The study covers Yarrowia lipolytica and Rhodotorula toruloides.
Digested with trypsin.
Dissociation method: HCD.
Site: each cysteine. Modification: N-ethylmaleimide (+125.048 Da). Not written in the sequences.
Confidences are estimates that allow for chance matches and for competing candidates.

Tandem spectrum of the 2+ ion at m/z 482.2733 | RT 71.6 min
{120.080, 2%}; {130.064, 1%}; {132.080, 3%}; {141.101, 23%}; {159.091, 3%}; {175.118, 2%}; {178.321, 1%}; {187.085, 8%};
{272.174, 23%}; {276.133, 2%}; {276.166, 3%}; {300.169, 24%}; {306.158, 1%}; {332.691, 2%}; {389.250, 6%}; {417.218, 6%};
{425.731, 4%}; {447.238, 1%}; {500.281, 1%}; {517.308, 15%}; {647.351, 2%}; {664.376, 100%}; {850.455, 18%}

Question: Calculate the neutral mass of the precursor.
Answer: The value is 962.532 Da, the product of (m/z − 1.00728) and 2.

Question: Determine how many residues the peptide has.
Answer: Peptide length = 7 residues.

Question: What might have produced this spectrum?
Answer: LWFQLTR (high)

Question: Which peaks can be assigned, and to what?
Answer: {"664.38": "y5", "300.17": "b2", "272.17": "a2", "850.46": "y6", "517.31": "y4", "417.22": "y6-NH3^2", "389.25": "y3", "425.73": "y6^2", "276.17": "y2", "159.09": "Imm-W", "175.12": "y1", "120.08": "Imm-F", "332.69": "y5^2", "647.35": "y5-NH3", "276.13": "FQ internal", "500.28": "y4-NH3", "447.24": "b3"}

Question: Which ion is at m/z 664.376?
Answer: Ion y5 is the peak at m/z 664.376: the last 5 residues (FQLTR), charge 1+.

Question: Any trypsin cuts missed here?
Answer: It has none.

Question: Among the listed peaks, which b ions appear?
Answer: b2 and b3.